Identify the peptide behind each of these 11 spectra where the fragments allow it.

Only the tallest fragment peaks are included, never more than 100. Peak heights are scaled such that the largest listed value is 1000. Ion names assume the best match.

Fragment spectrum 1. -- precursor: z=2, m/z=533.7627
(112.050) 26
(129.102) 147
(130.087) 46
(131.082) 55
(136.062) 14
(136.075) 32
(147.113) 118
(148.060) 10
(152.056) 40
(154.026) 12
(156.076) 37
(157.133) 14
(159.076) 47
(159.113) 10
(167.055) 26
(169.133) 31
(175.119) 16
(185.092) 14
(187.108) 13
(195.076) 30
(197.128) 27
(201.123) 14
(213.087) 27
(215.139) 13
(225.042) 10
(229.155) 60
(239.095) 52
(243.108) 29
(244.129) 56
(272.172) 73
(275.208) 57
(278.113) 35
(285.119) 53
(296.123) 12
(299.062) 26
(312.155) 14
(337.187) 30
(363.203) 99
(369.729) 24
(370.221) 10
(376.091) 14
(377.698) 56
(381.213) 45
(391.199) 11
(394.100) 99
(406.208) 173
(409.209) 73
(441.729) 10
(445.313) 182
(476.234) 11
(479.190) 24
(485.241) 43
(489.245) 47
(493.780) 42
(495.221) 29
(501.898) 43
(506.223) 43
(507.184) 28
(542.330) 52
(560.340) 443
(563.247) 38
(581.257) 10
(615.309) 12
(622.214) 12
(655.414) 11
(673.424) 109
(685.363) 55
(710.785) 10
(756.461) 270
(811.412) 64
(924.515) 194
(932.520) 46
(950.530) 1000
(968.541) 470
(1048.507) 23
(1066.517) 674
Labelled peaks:
- y1, 147.113
- y2, 275.208
- y4, 445.313
- y5, 560.340
- y6, 673.424
- b2, 213.087
- b3, 394.100
- b4, 507.184
- b5, 622.214
- y1-H2O, 129.102
- y1-NH3, 130.087
- y5-H2O, 542.330
- y6-H2O, 655.414
- y7-H3PO4, 756.461
- b2-H2O, 195.076
- b3-H3PO4, 296.123
- b3-H2O, 376.091
- b4-H3PO4, 409.209
- b6-H3PO4, 581.257
- a2, 185.092
- a4, 479.190
- prec, 1066.517
Candidate: [Gln->pyro-Glu]-QTT[Phospho]IDGLKK
ID confidence: probable
Other contenders: [Gln->pyro-Glu]-QT[Phospho]TIDGLKK [unlikely]
Localization is not certain.
Formula: C43H76N11O18P; Mass error: +0.1 ppm; Matched intensity: 41%; Precursor neutral mass: 1065.511 Da

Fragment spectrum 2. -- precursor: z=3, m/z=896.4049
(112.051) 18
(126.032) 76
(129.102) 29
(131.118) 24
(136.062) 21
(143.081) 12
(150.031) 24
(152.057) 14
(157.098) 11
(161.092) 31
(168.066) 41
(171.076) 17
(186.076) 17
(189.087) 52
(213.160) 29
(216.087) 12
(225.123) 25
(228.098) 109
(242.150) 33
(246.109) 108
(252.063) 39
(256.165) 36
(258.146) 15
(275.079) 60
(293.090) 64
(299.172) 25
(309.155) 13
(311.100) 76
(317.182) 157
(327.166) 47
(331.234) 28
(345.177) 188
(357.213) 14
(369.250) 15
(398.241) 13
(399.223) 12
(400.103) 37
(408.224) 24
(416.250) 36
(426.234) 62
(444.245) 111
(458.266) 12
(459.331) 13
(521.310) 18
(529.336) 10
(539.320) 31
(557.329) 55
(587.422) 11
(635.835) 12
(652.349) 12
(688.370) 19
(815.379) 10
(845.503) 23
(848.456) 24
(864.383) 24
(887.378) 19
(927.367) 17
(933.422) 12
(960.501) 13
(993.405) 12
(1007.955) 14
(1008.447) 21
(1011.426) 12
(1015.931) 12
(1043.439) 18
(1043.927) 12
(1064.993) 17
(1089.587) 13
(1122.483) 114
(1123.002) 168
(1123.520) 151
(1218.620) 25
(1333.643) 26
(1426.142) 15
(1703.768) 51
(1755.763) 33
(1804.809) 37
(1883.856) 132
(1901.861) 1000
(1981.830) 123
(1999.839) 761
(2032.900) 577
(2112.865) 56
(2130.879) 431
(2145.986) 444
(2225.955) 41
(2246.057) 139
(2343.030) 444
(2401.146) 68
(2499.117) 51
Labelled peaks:
- y3, 331.234
- y4, 459.331
- y5, 587.422
- y7, 845.503
- y9, 1089.587
- y10, 1218.620
- y11, 1333.643
- y17, 1999.839
- y18, 2130.879
- y19(2+), 1122.483
- y20, 2343.030
- y22, 2499.117
- b2, 189.087
- b3, 246.109
- b4, 345.177
- b5, 444.245
- b6, 557.329
- b7, 688.370
- y1-H2O, 129.102
- y15-H3PO4, 1703.768
- y16-H3PO4, 1804.809
- y17-H3PO4, 1901.861
- y17-H2O, 1981.830
- y18-H3PO4, 2032.900
- y18-H2O, 2112.865
- y19-H3PO4, 2145.986
- y19-H2O, 2225.955
- y22-H3PO4, 2401.146
- b2-H2O, 171.076
- b3-H2O, 228.098
- b4-H2O, 327.166
- b5-H2O, 426.234
- b6-H2O, 539.320
- a2, 161.092
- a4, 317.182
- a5, 416.250
- a6, 529.336
- int(GV), 157.098
- int(VI), 213.160
- int(GVV), 256.165
- int(EK), 258.146
- int(TGVV), 357.213
- int(GVVI), 369.250
Candidate: STGVVIMPTGES[Phospho]DDEEDEEKKALK
ID confidence: probable
Other contenders: none in contention
Formula: C108H180N27O48PS; Mass error: -0.1 ppm; Matched intensity: 77%; Precursor neutral mass: 2686.193 Da

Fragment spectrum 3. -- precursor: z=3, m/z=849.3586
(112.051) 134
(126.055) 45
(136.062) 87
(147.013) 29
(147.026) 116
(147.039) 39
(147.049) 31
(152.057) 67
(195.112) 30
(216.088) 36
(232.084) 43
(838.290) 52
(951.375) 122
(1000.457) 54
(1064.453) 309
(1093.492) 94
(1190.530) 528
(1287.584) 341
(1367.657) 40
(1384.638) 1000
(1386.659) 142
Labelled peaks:
- y9, 1093.492
- y10, 1190.530
- y11, 1287.584
- y12, 1384.638
- b8-H3PO4, 838.290
- b9-H3PO4, 951.375
- b10-H3PO4, 1064.453
- int(PP), 195.112
Candidate: GM[Oxidation]S[Phospho]FGNDMIIPPPPVDYNDNEK
ID confidence: possible
Other contenders: GMS[Phospho]FGNDM[Oxidation]IIPPPPVDYNDNEK [unlikely]
Localization is not certain.
Precursor neutral mass: 2545.054 Da

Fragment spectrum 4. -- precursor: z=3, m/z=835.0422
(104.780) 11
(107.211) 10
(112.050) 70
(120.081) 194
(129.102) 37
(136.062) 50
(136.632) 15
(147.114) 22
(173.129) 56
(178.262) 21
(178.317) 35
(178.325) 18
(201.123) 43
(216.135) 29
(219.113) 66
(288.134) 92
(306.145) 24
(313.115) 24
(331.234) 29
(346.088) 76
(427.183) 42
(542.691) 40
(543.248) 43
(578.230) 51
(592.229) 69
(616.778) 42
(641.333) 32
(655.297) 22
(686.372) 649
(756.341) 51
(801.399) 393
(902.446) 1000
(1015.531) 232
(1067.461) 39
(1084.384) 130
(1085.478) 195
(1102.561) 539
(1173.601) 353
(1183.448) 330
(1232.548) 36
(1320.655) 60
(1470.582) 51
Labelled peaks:
- y1, 147.114
- y3, 331.234
- y6, 686.372
- y7, 801.399
- y8, 902.446
- y9, 1015.531
- y10, 1102.561
- y11, 1173.601
- b2, 216.135
- b9, 1084.384
- b9(2+), 542.691
- b10, 1183.448
- b10(2+), 592.229
- y1-H2O, 129.102
- b10-H3PO4, 1085.478
- b11-H3PO4, 1232.548
- b11-H3PO4(2+), 616.778
- b13-H2O, 1470.582
- int(SI-CO), 173.129
- int(SI), 201.123
- int(FA), 219.113
- int(FAS-H2O), 288.134
- int(FAS), 306.145
- int(DDD), 346.088
- int(PEEA), 427.183
- imm(F), 120.081
Candidate: SKS[Phospho]QDIDDDVFASITDPEEALK
ID confidence: probable
Other contenders: S[Phospho]KSQDIDDDVFASITDPEEALK [unlikely]
Localization is not certain.
Formula: C103H164N25O45P; Mass error: -0.1 ppm; Matched intensity: 90%; Precursor neutral mass: 2502.105 Da

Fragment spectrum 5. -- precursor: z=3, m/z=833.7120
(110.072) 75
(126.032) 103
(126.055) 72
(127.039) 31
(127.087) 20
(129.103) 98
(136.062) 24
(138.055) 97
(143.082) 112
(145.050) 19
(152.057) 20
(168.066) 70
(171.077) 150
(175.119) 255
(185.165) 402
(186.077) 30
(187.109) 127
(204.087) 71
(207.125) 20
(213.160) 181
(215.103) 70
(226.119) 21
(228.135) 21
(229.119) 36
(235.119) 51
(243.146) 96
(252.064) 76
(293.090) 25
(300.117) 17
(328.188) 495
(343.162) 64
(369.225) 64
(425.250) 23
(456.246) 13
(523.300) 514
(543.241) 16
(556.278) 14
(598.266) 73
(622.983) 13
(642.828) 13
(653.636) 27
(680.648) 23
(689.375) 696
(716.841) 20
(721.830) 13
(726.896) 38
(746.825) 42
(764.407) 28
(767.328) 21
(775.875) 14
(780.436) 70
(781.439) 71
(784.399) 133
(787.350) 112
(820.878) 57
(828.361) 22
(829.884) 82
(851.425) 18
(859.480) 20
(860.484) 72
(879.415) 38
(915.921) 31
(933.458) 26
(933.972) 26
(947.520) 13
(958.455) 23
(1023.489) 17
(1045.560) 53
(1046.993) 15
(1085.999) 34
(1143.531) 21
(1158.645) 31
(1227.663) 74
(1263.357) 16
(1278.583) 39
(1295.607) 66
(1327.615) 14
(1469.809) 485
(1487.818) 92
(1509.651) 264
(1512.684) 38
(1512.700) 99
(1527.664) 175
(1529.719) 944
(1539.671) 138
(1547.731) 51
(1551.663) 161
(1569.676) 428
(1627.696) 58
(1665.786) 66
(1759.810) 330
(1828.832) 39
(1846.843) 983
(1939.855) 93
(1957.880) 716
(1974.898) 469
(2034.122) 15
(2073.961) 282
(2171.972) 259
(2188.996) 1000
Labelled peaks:
- y1, 175.119
- y4, 598.266
- y6, 828.361
- y12, 1627.696
- b2, 213.160
- b3, 328.188
- y10-H3PO4, 1295.607
- y11-H3PO4(2+), 716.841
- y12-H3PO4, 1529.719
- y13-H3PO4(2+), 829.884
- y14-H3PO4, 1759.810
- y15-H3PO4, 1846.843
- y16-H3PO4, 1974.898
- y17-H3PO4, 2073.961
- y18-H3PO4, 2188.996
- a2, 185.165
- int(DV-CO), 187.109
- int(PH-CO), 207.125
- int(DV), 215.103
- int(VQ), 228.135
- int(ID), 229.119
- int(PH), 235.119
- int(DVQ), 343.162
- int(IDVQ), 456.246
- imm(H), 110.072
Candidate: VIDVQSTEPHS[Phospho]LERTEYMER
ID confidence: probable
Other contenders: VIDVQSTEPHSLERT[Phospho]EYMER [unlikely]
Localization is not certain.
Formula: C102H164N29O40PS; Mass error: -0.3 ppm; Matched intensity: 47%; Precursor neutral mass: 2498.114 Da

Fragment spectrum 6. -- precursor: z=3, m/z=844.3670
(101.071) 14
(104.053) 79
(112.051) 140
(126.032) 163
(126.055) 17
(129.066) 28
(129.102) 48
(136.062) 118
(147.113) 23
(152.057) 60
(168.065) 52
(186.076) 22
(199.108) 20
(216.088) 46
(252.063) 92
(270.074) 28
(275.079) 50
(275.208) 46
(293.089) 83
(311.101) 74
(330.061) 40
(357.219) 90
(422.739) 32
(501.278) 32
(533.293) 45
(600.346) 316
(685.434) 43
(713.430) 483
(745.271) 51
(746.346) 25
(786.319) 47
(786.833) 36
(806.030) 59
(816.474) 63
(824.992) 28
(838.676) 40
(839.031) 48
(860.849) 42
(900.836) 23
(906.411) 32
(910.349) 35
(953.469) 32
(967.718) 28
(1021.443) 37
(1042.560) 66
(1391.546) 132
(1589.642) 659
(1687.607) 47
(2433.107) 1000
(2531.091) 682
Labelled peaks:
- y1, 147.113
- y2, 275.208
- y4, 533.293
- y7, 906.411
- y12(2+), 745.271
- b5, 501.278
- b6, 600.346
- b7, 713.430
- b7(2+), 357.219
- b8(2+), 422.739
- y1-H2O, 129.102
- y12-H3PO4, 1391.546
- y14-H3PO4, 1589.642
- y15-H3PO4(2+), 860.849
- y15-H2O(2+), 900.836
- a7, 685.434
- prec, 2531.091
- int(PT), 199.108
- imm(M), 104.053
Candidate: RSTGVVIMPTGES[Phospho]DDEEDEEKK
ID confidence: probable
Other contenders: none in contention
Formula: C99H164N27O46PS; Mass error: +0.4 ppm; Matched intensity: 52%; Precursor neutral mass: 2530.079 Da

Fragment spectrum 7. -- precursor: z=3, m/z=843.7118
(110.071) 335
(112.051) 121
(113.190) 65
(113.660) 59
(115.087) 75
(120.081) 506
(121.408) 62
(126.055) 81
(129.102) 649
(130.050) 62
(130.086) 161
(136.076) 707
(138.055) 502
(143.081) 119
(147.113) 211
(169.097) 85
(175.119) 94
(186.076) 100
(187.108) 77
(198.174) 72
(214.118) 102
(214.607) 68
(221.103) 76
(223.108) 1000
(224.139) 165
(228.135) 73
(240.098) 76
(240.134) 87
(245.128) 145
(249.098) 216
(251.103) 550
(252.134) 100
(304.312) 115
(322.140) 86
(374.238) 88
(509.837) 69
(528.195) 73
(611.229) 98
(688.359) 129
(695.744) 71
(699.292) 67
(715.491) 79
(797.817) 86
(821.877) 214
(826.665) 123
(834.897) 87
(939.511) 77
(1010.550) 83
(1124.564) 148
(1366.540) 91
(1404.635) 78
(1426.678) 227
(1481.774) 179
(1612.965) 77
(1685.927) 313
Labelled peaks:
- y1, 147.113
- y3, 374.238
- y6, 688.359
- y10, 1124.564
- y13, 1481.774
- b2, 251.103
- b3, 322.140
- y1-H2O, 129.102
- y1-NH3, 130.086
- a2, 223.108
- int(LN), 228.135
- int(PF), 245.128
- imm(H), 110.071
- imm(F), 120.081
- imm(Y), 136.076
Candidate: SYATS[Phospho]VEDDPFIDAHIANELNK
ID confidence: possible
Other contenders: SYAT[Phospho]SVEDDPFIDAHIANELNK [unlikely]
Localization is not certain.
Precursor neutral mass: 2528.114 Da

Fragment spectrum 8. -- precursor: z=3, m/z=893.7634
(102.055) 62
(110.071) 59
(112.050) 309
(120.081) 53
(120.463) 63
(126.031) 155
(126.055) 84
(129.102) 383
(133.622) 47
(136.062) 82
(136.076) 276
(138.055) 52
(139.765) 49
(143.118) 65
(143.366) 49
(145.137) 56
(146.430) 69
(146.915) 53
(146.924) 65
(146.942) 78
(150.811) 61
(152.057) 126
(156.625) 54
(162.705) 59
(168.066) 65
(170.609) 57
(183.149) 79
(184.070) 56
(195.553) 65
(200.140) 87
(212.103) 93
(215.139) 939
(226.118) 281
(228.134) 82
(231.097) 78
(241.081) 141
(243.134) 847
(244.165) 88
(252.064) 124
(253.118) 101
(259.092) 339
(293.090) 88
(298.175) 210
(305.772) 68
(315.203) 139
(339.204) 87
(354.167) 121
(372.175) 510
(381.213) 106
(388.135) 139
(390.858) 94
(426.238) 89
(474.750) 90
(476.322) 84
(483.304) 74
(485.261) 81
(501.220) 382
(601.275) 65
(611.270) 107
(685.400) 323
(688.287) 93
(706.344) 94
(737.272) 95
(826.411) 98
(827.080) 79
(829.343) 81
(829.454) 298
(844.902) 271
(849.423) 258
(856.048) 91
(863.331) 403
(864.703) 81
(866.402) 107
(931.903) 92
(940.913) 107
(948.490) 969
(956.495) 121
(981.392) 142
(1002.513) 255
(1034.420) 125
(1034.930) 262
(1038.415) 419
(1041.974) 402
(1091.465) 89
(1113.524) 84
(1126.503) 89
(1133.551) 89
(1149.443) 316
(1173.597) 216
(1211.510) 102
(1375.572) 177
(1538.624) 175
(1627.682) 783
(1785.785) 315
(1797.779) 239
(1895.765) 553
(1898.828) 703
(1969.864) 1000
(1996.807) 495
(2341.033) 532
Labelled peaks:
- y2, 244.165
- y9, 981.392
- y10, 1038.415
- y16(2+), 866.402
- b9, 849.423
- b10, 948.490
- b10(2+), 474.750
- b12, 1173.597
- y1-H2O, 129.102
- y11-NH3, 1149.443
- a2, 143.118
- imm(E), 102.055
- imm(H), 110.071
Candidate: AVHNIGGAEVPQINIQGPEGTDGT[Phospho]PK
ID confidence: possible
Other contenders: AVHNIGGAEVPQINIQGPEGT[Phospho]DGTPK [unlikely]
Localization is not certain.
Precursor neutral mass: 2678.268 Da

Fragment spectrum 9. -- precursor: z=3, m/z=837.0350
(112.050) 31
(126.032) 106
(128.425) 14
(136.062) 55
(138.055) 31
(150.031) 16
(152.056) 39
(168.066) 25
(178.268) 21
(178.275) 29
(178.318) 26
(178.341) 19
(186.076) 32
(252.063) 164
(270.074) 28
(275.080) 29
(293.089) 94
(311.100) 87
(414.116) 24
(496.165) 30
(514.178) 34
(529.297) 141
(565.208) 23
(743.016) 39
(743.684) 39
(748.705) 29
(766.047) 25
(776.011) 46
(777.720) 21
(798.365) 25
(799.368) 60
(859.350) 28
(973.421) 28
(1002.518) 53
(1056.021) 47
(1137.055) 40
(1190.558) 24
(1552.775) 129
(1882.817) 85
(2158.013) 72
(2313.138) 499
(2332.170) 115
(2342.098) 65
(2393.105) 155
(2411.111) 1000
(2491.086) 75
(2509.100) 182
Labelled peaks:
- y5, 529.297
- y15, 1552.775
- y20, 2158.013
- y22, 2342.098
- b5, 565.208
- b8-H3PO4, 859.350
- b18-H3PO4, 1882.817
- prec, 2509.100
Candidate: S[Phospho]PSGRPQS[Phospho]PGGYNHDGLLPPSTK
ID confidence: possible
Other contenders: none in contention
Precursor neutral mass: 2508.083 Da

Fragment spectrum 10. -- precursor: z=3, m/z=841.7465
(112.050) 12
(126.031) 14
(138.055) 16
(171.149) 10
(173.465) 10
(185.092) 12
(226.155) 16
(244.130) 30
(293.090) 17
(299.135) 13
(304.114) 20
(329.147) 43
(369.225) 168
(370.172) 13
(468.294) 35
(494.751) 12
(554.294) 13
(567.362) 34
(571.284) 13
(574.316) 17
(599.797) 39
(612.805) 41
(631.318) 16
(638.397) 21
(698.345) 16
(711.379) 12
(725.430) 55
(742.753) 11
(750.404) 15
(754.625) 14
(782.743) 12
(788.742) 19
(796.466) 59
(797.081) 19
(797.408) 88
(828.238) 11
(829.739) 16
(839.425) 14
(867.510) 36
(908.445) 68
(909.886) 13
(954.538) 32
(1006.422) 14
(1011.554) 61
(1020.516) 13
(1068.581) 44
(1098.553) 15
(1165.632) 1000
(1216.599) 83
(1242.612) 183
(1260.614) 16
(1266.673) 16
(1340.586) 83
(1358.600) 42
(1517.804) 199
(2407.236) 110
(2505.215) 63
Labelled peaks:
- y3, 369.225
- y4, 468.294
- y5, 567.362
- y6, 638.397
- y7, 725.430
- y8, 796.466
- y9, 867.510
- y10, 954.538
- y11, 1011.554
- y12, 1068.581
- y13, 1165.632
- y14, 1266.673
- y17, 1517.804
- b2, 185.092
- b4, 329.147
- b6, 554.294
- b9, 839.425
- b10, 1006.422
- b14, 1358.600
- y13-H2O(2+), 574.316
- y17-H2O(2+), 750.404
- b10-H3PO4, 908.445
- b14-H3PO4, 1260.614
- b14-H2O, 1340.586
- int(PK), 226.155
- int(PGGS), 299.135
- int(PGGSA), 370.172
Candidate: SPGSPKPSTS[Phospho]PPGTPGGSAASAVVPPR
ID confidence: probable
Other contenders: none in contention
Formula: C105H172N31O39P; Mass error: +0.4 ppm; Matched intensity: 69%; Precursor neutral mass: 2522.218 Da

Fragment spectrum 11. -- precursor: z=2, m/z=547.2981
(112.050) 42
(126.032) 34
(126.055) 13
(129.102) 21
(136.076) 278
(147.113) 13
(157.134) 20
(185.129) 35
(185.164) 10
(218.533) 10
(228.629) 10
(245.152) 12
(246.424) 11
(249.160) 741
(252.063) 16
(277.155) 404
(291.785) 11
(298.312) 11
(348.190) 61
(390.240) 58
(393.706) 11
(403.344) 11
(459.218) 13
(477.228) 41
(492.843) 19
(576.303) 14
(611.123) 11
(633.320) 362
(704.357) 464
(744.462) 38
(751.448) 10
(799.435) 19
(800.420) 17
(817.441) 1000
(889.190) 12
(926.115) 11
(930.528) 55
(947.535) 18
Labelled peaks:
- y1, 147.113
- y3, 348.190
- y6, 704.357
- y7, 817.441
- y8, 930.528
- b2, 277.155
- b3, 390.240
- y1-H2O, 129.102
- y7-H2O, 799.435
- y7-NH3, 800.420
- a2, 249.160
- imm(Y), 136.076
Candidate: YLLELNNSK
ID confidence: probable
Other contenders: none in contention
Formula: C49H80N12O16; Mass error: +0.1 ppm; Matched intensity: 80%; Precursor neutral mass: 1092.582 Da

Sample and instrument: The sample comes from Exaiptasia diaphana. Peptides were generated by digestion with trypsin. The software merged each recognised isotope cluster into one peak at charge 1.